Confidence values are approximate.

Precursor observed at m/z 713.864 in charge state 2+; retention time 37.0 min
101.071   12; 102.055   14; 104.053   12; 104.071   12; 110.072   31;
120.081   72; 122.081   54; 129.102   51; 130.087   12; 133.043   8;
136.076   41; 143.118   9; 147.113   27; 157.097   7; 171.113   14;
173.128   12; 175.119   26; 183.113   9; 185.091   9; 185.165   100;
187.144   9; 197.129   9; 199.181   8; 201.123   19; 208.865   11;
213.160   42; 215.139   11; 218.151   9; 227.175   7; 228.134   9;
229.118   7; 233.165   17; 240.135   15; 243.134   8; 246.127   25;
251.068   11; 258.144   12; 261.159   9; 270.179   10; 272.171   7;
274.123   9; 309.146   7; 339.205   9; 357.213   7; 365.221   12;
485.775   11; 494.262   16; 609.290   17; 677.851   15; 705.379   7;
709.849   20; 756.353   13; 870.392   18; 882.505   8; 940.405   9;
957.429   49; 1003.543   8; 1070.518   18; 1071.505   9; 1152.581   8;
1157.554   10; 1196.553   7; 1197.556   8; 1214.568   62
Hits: {"VLGSLSNFDEFAK": "65%", "VIGSLSNFDEFAK": "30%"}
The sequence fits with Ile and with Leu.
Precursor neutral mass: 1425.713 Da
Assigned peaks (first sequence):
imm. E	102.055
imm. F	120.081
y1-H2O+	129.102
y1-NH3+	130.087
internal-LG-CO	143.118
y1+	147.113
internal-LG	171.113
a2+	185.165
y2-NH3+	201.123
b2+	213.160
y2+	218.151
internal-LGS-H2O	240.135
internal-LGS	258.144
b3+	270.179
b4-H2O+	339.205
b4+	357.213
y3+	365.221
y4+	494.262
y5+	609.290
y6+	756.353
y7+	870.392
y8-NH3+	940.405
y8+	957.429
y9+	1070.518
y10+	1157.554
y11-H2O+	1196.553
y11-NH3+	1197.556
y11+	1214.568

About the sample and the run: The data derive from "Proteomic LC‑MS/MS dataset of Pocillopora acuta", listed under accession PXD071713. The sample under study is from Pocillopora acuta. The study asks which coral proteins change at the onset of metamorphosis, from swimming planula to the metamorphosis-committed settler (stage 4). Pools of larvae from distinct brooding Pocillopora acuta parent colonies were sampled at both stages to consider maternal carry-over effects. The sample: material: whole larvae (pool of 10); time: planula larva. Enzyme used for proteolysis: trypsin. Instrument and fragmentation method: Q Exactive HF, HCD.